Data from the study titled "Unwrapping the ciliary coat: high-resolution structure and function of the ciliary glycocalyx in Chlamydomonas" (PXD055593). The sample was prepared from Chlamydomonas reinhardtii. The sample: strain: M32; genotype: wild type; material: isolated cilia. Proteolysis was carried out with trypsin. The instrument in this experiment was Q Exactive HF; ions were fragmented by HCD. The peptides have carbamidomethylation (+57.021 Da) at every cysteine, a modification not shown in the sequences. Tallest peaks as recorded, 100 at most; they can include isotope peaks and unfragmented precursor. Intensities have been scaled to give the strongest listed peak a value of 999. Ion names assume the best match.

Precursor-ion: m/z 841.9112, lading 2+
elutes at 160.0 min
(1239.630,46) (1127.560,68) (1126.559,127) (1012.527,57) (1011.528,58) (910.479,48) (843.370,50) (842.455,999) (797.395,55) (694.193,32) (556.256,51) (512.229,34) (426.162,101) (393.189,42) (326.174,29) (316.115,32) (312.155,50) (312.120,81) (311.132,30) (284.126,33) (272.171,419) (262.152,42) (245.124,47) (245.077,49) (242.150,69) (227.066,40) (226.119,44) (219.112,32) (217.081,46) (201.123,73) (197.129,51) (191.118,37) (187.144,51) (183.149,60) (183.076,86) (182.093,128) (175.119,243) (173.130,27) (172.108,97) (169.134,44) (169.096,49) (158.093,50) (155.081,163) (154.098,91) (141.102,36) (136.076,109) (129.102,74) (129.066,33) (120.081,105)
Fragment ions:
175.12 y1
182.09 b2-18
1126.56 y9
136.08 imm. Y
426.16 b4-18
172.11 a2
183.08 b2-17
312.12 b3-17
242.15 internal LQ
1127.56 y9 iso1
1011.53 y8
1012.53 y8 iso1
797.40 y6
556.26 y4
158.09 y1-17
245.08 internal ED
910.48 y7
245.12 y2-17
1239.63 y10
217.08 internal DT
262.15 y2
393.19 y3
227.07 internal ED-18
316.12 internal AED
311.13 b3-18
Peptide candidates:
1) QAEDIDTLLQYMSR (0.99)
PTMs: none
Chemical formula: C71H115N19O26S
Mass error: +5.8 ppm
Explained intensity: 41%
Cleavages seen: 9 of 13
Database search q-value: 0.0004
From protein: Dynein regulatory complex protein 1 (DRC1, P0DL09)
Position in protein: 172-185
Species: Chlamydomonas reinhardtii
Measured neutral mass: 1681.808 Da